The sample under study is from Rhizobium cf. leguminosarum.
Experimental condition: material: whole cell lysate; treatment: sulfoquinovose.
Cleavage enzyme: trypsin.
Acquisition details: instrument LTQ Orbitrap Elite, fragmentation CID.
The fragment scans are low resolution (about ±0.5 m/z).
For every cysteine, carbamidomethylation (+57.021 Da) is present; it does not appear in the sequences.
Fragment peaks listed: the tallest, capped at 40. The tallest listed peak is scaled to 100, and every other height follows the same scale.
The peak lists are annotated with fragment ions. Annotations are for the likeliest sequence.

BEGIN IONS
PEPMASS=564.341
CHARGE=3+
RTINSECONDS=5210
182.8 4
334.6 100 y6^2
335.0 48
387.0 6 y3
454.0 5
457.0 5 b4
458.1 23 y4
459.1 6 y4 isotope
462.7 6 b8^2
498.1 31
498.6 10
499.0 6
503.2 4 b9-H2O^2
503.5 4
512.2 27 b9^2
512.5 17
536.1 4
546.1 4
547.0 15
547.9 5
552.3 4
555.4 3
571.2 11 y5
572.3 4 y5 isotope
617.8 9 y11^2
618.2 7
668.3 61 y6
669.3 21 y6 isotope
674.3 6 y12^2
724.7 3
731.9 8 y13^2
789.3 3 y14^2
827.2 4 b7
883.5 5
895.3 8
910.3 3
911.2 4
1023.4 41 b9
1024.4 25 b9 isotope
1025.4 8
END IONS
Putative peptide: LDDILKEPVPLALVR (almost certain, 99%)
PTMs: none
Elemental formula: C78H135N19O22
Calculated mass: 1690.0029 Da
Share of listed intensity explained: 65%
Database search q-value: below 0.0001
Measured neutral mass: 1690.001 Da
Order taken from the database: L5-E7, L13-R15